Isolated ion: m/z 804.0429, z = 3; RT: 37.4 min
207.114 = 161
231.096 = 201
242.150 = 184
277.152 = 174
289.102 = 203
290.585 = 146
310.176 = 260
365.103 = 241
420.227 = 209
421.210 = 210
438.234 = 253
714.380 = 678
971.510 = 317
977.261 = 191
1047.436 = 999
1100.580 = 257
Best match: KGPYDAQDGDFSSAGSIYLQYK (uncertain, 60%)
Fragment annotation:
  1047.44 b10
  714.38 y5
  971.51 y8
  310.18 y2
  438.23 y3
  421.21 y3-NH3
  420.23 y3-H2O
  242.15 LQ internal
  277.15 IY internal

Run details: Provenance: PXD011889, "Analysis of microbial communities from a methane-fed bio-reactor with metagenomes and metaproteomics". Experimental condition: organism: bioreactor microbial community (Methylocystis, Pseudoxanthomonas, Meiothermus); treatment: methane with selenate as electron acceptor. The peptides come from proteins digested with trypsin. Note that the data were acquired on Q Exactive Plus with HCD fragmentation.